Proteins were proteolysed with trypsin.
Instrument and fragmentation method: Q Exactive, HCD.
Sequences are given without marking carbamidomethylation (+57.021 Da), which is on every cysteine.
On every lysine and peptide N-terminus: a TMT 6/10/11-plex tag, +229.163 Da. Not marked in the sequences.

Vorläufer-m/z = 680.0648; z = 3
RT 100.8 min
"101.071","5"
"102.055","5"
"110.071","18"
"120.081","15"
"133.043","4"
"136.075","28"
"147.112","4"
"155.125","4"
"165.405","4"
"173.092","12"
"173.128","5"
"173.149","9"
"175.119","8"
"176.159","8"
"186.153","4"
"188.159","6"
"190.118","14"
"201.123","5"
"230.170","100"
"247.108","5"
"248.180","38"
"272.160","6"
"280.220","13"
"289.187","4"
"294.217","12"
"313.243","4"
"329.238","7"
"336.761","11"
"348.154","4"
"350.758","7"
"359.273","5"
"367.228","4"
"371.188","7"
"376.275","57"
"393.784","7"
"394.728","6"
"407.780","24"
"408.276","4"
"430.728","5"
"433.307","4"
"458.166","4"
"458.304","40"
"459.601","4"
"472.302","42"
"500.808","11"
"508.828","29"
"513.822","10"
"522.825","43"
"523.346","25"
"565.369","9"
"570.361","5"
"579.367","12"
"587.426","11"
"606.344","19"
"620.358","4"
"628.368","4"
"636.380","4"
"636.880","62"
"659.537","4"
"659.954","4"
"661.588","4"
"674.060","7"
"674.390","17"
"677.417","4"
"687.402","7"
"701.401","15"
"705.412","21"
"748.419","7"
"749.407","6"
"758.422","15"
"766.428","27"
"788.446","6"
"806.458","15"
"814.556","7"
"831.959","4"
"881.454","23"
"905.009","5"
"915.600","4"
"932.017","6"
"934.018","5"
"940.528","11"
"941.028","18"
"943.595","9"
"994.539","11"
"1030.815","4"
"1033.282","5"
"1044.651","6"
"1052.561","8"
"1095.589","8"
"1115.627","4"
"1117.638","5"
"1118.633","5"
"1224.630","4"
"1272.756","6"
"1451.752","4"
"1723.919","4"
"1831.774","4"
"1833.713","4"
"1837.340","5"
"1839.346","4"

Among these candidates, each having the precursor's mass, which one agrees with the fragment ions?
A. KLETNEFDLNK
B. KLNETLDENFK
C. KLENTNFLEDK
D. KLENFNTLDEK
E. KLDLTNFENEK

B fits best.

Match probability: 99%
Peak identities:
* 102.055 = immonium E
* 120.081 = immonium F
* 230.170 = whole tag
* 294.217 = b1 2+
* 350.758 = b2 2+
* 376.275 = y1
* 407.780 = b3 2+
* 472.302 = b4 2+
* 513.822 = b5-H2O 2+
* 522.825 = b5 2+
* 523.346 = y2
* 570.361 = b6-H2O 2+
* 579.367 = b6 2+
* 587.426 = b1
* 620.358 = y3-NH3
* 628.368 = b7-NH3 2+
* 636.880 = b7 2+
* 674.060 = p-H2O 3+
* 674.390 = p-NH3 3+
* 701.401 = b8 2+
* 748.419 = y4-H2O
* 749.407 = y4-NH3
* 758.422 = b9 2+
* 766.428 = y4
* 814.556 = b3
* 831.959 = b10 2+
* 881.454 = y5
* 915.600 = a4
* 943.595 = b4
* 994.539 = y6
* 1044.651 = b5
* 1095.589 = y7
* 1224.630 = y8
* 1272.756 = b7
* 1451.752 = y10